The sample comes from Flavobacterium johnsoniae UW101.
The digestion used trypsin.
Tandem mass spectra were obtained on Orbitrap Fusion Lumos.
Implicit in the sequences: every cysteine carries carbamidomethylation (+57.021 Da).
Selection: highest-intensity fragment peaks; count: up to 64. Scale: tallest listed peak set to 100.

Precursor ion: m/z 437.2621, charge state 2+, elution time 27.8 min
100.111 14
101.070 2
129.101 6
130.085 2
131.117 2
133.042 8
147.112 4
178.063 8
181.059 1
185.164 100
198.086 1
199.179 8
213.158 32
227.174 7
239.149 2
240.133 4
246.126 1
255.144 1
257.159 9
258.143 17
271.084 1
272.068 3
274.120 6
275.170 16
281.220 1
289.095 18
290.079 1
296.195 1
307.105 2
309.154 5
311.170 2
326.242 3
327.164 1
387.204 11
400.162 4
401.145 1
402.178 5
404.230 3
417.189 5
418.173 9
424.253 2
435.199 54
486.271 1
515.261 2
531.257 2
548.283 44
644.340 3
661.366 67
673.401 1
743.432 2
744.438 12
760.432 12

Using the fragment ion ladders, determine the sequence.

Given a precursor m/z of 437.2621 and a charge of 2+, the neutral mass equals 872.510 Da.

y series from the C-terminal end, starting value H2O + H+ (19.018):
y1 147.112: +128.094 = K
y2 275.170: +128.058 = Q
y3 435.199: +160.029 = C(+57.02)
y4 548.283: +113.084 = L/I
y5 661.366: +113.083 = L/I
y6 760.432: +99.066 = V
Mass difference, last y ion to MH+: 113.08 = L/I

Reading the b ions from the N-terminus, with a proton (1.007) as the start:
b2 213.158: +212.151 = possibly L/I + V (order not shown)
b3 326.242: +113.084 = L/I

For the matched peptide, LVILCQK, the calculated mass is 872.515 Da. The ladders do not distinguish L from I.

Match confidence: 0.99
Fragment annotation: 101.070 immonium Q; 129.101 y1-H2O; 130.085 y1-NH3; 133.042 immonium C(cam); 147.112 y1; 185.164 a2; 199.179 internal-IL-CO; 213.158 b2; 227.174 internal-IL; 246.126 internal-LC-CO; 257.159 y2-H2O; 258.143 y2-NH3; 274.120 internal-LC; 275.170 y2; 289.095 internal-CQ; 326.242 b3; 387.204 internal-ILC; 402.178 internal-LCQ; 417.189 y3-H2O; 418.173 y3-NH3; 435.199 y3; 486.271 internal-VILC; 515.261 internal-ILCQ; 531.257 y4-NH3; 548.283 y4; 644.340 y5-NH3; 661.366 y5; 760.432 y6